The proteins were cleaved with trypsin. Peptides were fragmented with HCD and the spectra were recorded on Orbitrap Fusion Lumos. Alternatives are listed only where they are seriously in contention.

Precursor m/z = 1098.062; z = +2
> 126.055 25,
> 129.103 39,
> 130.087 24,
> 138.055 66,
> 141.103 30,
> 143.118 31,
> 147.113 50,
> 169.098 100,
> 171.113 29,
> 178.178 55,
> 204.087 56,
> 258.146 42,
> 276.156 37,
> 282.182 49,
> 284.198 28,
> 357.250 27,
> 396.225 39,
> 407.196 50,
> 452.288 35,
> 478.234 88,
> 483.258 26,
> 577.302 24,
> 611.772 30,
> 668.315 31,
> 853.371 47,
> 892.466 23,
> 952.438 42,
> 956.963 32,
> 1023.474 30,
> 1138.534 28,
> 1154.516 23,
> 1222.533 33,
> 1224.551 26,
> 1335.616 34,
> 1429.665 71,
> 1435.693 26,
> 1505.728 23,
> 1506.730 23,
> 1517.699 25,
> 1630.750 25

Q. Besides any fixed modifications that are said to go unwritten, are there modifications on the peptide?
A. No, none to report.

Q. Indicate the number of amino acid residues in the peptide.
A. 21 residues long.

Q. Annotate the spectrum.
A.
  147.113 y1
  276.156 y2
  407.196 y3
  478.234 y4
  577.302 y5
  892.466 y8
  1138.534 y10
  1429.665 y13
  1630.750 y15
  171.113 b2
  284.198 b3
  452.288 b5
  1505.728 b15
  129.103 y1-H2O
  130.087 y1-NH3
  258.146 y2-H2O
  143.118 a2
  282.182 IPA internal
  396.225 PAIN internal
  483.258 PAINS internal
  1506.730 b15 iso1

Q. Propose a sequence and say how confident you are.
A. {"GLIPAINSPGHMDAMLVAMEK": 0.99}

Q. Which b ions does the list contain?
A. b2, b3, b5 and b15.

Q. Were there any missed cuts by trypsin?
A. Count: 0.

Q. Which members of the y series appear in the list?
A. y1, y2, y3, y4, y5, y8, y10, y13 and y15.

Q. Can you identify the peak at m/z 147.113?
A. Identity of m/z 147.113: y1 - the last residue (K), charge 1+.